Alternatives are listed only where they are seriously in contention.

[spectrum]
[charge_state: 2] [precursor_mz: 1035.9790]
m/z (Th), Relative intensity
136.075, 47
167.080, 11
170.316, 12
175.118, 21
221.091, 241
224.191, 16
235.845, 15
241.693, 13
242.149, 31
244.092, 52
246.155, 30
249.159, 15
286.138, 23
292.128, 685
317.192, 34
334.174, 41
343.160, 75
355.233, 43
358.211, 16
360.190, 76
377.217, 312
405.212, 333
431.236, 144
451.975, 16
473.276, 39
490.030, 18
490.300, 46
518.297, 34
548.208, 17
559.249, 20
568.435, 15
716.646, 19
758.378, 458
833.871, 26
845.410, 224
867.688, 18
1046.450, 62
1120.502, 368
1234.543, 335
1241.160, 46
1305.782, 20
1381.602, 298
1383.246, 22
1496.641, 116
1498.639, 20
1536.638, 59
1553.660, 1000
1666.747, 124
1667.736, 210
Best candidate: YGAIIGDFNGW(diox)SPTENAAR - 90%
Molecular formula: C91H131N25O31
Theoretical neutral mass: 2069.9443 Da
Share of listed intensity explained: 91%
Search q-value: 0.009
Annotation: {"175.118": "y1", "246.155": "y2", "317.192": "y3", "431.236": "y4", "758.378": "y7", "845.410": "y8", "1120.502": "y10", "1234.543": "y11", "1381.602": "y12", "1496.641": "y13", "1553.660": "y14", "1666.747": "y15", "833.871": "y15++", "221.091": "b2", "292.128": "b3", "405.212": "b4", "518.297": "b5", "1046.450": "y9-NH3", "1536.638": "y14-NH3", "377.217": "a4", "490.300": "a5", "242.149": "internal GAI", "244.092": "internal EN", "286.138": "internal IGD", "355.233": "internal GAII", "136.075": "immonium Y", "1667.736": "y15 13C"}

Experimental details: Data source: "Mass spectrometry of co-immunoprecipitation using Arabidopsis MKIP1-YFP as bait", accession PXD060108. Organism: Arabidopsis thaliana. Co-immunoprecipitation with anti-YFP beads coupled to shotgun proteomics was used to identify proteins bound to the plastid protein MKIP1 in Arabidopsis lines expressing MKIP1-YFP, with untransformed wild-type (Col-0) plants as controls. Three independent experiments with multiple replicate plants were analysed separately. Sample conditions: strain: Col-0; extract: anti-YFP co-immunoprecipitate. The protease here was trypsin. Note that the instrument was Q Exactive. Note that fragments of known charge are reported as if singly charged.